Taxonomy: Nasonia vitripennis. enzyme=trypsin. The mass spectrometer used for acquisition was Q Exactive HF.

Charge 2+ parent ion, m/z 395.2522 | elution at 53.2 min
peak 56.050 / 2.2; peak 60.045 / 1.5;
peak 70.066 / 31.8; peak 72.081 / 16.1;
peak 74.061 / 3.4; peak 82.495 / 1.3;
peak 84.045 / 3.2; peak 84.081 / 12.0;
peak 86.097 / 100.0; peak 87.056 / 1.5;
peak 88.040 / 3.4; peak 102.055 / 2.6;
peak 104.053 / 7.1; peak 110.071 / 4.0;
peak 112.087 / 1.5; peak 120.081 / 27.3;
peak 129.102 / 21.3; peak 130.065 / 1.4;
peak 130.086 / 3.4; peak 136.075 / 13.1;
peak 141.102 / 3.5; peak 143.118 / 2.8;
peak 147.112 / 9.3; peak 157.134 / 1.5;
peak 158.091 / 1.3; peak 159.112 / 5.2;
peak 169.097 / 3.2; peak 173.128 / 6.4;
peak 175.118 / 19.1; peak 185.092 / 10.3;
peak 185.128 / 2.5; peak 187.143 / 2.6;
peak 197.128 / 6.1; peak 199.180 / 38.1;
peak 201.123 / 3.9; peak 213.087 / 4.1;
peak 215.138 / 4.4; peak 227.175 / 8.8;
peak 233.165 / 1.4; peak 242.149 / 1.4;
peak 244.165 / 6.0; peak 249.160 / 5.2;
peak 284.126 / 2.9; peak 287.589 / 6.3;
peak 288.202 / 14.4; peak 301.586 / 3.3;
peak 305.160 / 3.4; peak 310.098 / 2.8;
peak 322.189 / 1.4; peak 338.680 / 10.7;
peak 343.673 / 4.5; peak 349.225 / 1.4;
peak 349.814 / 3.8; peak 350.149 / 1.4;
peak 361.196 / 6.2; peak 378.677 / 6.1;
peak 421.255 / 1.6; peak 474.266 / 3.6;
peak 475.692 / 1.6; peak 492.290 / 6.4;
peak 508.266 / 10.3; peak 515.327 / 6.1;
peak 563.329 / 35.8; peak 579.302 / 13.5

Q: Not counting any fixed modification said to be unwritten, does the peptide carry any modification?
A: Negative.

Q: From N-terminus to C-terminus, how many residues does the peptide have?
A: Its length is 7 residues.

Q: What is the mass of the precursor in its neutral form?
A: The calculation (m/z − 1.00728) × 2 returns 788.490 Da.

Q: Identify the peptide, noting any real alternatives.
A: LIAAVFR, very strong

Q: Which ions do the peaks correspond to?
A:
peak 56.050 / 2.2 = unassigned; peak 60.045 / 1.5 = unassigned;
peak 70.066 / 31.8 = unassigned; peak 72.081 / 16.1 = imm(V);
peak 74.061 / 3.4 = unassigned; peak 82.495 / 1.3 = unassigned;
peak 84.045 / 3.2 = unassigned; peak 84.081 / 12.0 = unassigned;
peak 86.097 / 100.0 = imm(L/I); peak 87.056 / 1.5 = unassigned;
peak 88.040 / 3.4 = unassigned; peak 102.055 / 2.6 = unassigned;
peak 104.053 / 7.1 = unassigned; peak 110.071 / 4.0 = unassigned;
peak 112.087 / 1.5 = imm(R-17); peak 120.081 / 27.3 = imm(F);
peak 129.102 / 21.3 = unassigned; peak 130.065 / 1.4 = unassigned;
peak 130.086 / 3.4 = unassigned; peak 136.075 / 13.1 = unassigned;
peak 141.102 / 3.5 = unassigned; peak 143.118 / 2.8 = unassigned;
peak 147.112 / 9.3 = unassigned; peak 157.134 / 1.5 = internal IA-28;
peak 158.091 / 1.3 = y1-17; peak 159.112 / 5.2 = unassigned;
peak 169.097 / 3.2 = unassigned; peak 173.128 / 6.4 = unassigned;
peak 175.118 / 19.1 = y1; peak 185.092 / 10.3 = unassigned;
peak 185.128 / 2.5 = internal IA; peak 187.143 / 2.6 = unassigned;
peak 197.128 / 6.1 = unassigned; peak 199.180 / 38.1 = a2;
peak 201.123 / 3.9 = unassigned; peak 213.087 / 4.1 = unassigned;
peak 215.138 / 4.4 = unassigned; peak 227.175 / 8.8 = b2;
peak 233.165 / 1.4 = unassigned; peak 242.149 / 1.4 = internal AAV;
peak 244.165 / 6.0 = unassigned; peak 249.160 / 5.2 = unassigned;
peak 284.126 / 2.9 = unassigned; peak 287.589 / 6.3 = unassigned;
peak 288.202 / 14.4 = unassigned; peak 301.586 / 3.3 = unassigned;
peak 305.160 / 3.4 = y2-17; peak 310.098 / 2.8 = unassigned;
peak 322.189 / 1.4 = y2; peak 338.680 / 10.7 = unassigned;
peak 343.673 / 4.5 = unassigned; peak 349.225 / 1.4 = unassigned;
peak 349.814 / 3.8 = unassigned; peak 350.149 / 1.4 = unassigned;
peak 361.196 / 6.2 = unassigned; peak 378.677 / 6.1 = unassigned;
peak 421.255 / 1.6 = y3; peak 474.266 / 3.6 = unassigned;
peak 475.692 / 1.6 = unassigned; peak 492.290 / 6.4 = y4;
peak 508.266 / 10.3 = unassigned; peak 515.327 / 6.1 = unassigned;
peak 563.329 / 35.8 = y5; peak 579.302 / 13.5 = unassigned

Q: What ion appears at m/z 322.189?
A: It is y2 at m/z 322.189: the last 2 residues (FR), charge 1+.

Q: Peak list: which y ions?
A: y1, y2, y3, y4 and y5.

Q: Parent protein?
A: Exportin-4 (A0A7M7J0V0), residues 604 to 610.

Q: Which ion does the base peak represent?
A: m/z 86.097 = imm(L/I); the immonium ion of leucine or isoleucine.